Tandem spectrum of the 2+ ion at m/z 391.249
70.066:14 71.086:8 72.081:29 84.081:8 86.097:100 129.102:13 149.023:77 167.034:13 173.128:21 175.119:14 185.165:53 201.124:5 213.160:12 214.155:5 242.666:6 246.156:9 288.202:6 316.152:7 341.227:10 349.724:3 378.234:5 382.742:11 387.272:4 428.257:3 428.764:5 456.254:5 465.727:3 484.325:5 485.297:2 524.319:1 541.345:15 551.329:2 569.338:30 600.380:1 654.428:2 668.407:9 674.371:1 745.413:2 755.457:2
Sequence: VIIDSVK(+8)
Assignment confidence: low
Also possible: LVSPPLR [very low]
The fragments do not clearly separate these candidates.
Interpreted peaks for the leading candidate: 72.081 = Imm-V; 86.097 = Imm-L/I; 185.165 = a2; 213.160 = b2; 316.152 = int(IDS); 341.227 = y3; 382.742 = parent-NH3²⁺; 456.254 = y4; 551.329 = y5-H2O; 569.338 = y5

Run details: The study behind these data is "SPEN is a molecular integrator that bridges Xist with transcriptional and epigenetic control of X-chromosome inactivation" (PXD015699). The sample was taken from Mus musculus. Digestion enzyme: trypsin. MS/MS on Q Exactive HF-X, fragmentation by HCD.